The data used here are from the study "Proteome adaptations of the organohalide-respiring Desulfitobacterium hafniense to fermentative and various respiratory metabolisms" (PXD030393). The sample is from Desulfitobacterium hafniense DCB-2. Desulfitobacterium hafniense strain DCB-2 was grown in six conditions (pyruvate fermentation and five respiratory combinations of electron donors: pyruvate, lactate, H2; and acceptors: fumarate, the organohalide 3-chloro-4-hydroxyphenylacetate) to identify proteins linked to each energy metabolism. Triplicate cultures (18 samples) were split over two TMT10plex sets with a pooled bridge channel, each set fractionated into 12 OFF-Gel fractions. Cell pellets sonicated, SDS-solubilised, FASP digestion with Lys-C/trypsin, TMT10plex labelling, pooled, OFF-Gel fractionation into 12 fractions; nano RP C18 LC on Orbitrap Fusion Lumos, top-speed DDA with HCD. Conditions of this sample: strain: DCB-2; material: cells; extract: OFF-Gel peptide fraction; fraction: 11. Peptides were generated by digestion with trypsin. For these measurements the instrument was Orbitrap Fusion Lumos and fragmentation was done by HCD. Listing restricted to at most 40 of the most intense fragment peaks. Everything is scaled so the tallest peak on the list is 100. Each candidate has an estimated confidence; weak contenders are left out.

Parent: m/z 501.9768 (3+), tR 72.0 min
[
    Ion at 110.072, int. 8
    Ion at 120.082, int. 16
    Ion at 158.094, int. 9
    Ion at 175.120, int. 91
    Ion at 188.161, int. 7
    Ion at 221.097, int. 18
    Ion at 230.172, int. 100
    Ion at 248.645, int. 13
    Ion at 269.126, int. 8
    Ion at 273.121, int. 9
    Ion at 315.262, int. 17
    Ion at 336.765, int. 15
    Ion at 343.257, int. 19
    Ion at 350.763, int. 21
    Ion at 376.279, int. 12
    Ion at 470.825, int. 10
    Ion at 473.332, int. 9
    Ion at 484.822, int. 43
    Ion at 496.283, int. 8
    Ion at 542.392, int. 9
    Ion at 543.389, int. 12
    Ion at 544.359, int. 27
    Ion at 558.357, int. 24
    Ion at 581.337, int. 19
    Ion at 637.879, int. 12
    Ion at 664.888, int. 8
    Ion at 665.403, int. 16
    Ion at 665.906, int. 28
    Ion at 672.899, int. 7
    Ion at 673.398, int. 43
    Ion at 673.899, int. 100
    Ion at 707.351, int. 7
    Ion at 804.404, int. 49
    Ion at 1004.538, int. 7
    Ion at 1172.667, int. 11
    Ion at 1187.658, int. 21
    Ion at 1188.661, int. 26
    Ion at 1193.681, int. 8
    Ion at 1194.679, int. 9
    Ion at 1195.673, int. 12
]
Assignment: (+229.16)-IK(+229.16)PGNFVDR
Match probability: 99%
Modified residues: a TMT 6/10/11-plex tag on the N-terminus and a TMT 6/10/11-plex tag on K2
Formula: C63[13C]8H116N16[15N]2O17
Protein match: tRNA-specific 2-thiouridylase MnmA (mnmA, Q24US9)
Location: 223-231
Precursor neutral mass: 1502.909 Da
Residues whose order the peaks leave open: G4-N5, V7-D8
Fragment annotation:
[
    Ion at 110.072, int. 8 none
    Ion at 120.082, int. 16 imm F
    Ion at 158.094, int. 9 y1-17
    Ion at 175.120, int. 91 y1
    Ion at 188.161, int. 7 none
    Ion at 221.097, int. 18 none
    Ion at 230.172, int. 100 tag ion
    Ion at 248.645, int. 13 none
    Ion at 269.126, int. 8 int. PGN
    Ion at 273.121, int. 9 y2-17
    Ion at 315.262, int. 17 a1
    Ion at 336.765, int. 15 none
    Ion at 343.257, int. 19 b1
    Ion at 350.763, int. 21 b2^2+
    Ion at 376.279, int. 12 none
    Ion at 470.825, int. 10 none
    Ion at 473.332, int. 9 none
    Ion at 484.822, int. 43 b5^2+
    Ion at 496.283, int. 8 none
    Ion at 542.392, int. 9 none
    Ion at 543.389, int. 12 none
    Ion at 544.359, int. 27 none
    Ion at 558.357, int. 24 b6^2+
    Ion at 581.337, int. 19 y8^2+
    Ion at 637.879, int. 12 none
    Ion at 664.888, int. 8 none
    Ion at 665.403, int. 16 b8^2+
    Ion at 665.906, int. 28 none
    Ion at 672.899, int. 7 none
    Ion at 673.398, int. 43 none
    Ion at 673.899, int. 100 none
    Ion at 707.351, int. 7 y6
    Ion at 804.404, int. 49 y7
    Ion at 1004.538, int. 7 none
    Ion at 1172.667, int. 11 none
    Ion at 1187.658, int. 21 none
    Ion at 1188.661, int. 26 none
    Ion at 1193.681, int. 8 none
    Ion at 1194.679, int. 9 none
    Ion at 1195.673, int. 12 none
]